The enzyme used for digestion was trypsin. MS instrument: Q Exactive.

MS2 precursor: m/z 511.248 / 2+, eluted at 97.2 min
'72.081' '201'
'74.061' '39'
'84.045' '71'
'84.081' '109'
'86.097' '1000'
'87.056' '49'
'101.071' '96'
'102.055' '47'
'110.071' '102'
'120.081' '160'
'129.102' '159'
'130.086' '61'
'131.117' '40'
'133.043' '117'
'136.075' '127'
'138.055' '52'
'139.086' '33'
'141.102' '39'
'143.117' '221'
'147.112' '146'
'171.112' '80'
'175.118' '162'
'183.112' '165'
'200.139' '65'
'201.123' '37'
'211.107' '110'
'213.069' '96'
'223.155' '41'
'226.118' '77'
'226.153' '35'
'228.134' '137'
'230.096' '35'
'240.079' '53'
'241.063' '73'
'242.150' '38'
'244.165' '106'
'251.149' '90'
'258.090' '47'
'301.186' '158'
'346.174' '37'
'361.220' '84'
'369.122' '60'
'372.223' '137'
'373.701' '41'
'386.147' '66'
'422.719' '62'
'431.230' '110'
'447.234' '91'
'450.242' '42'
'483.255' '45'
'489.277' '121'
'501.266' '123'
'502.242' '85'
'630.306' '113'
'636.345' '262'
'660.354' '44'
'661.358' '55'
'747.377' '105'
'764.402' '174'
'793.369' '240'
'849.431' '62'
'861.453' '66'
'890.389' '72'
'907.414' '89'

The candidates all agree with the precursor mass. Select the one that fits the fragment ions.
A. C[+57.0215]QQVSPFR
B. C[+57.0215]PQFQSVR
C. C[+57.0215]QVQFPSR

Candidate B: C[+57.0215]PQFQSVR. Matched b and y ions by option: 3 for A, 9 for B and 3 for C.

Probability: 99%
Peak identities: 175.118 (y1), 361.220 (y3), 489.277 (y4), 636.345 (y5), 764.402 (y6), 861.453 (y7), 431.230 (y7²⁺), 258.090 (b2), 386.147 (b3), 747.377 (y6-NH3), 373.701 (y6-H2O²⁺), 422.719 (y7-NH3²⁺), 240.079 (b2-H2O), 369.122 (b3-NH3), 133.043 (a1), 230.096 (a2), 502.242 (p-H2O²⁺), 72.081 (immonium V), 84.045 (immonium Q-NH3), 101.071 (immonium Q), 120.081 (immonium F)
Another precursor seems to contribute: LNYEEAGPK (2+, m/z 510.75): 147.112 (y1), 228.134 (b2), 244.165 (y2), 301.186 (y3), 372.223 (y4), 501.266 (y5), 630.306 (y6), 793.369 (y7), 907.414 (y8)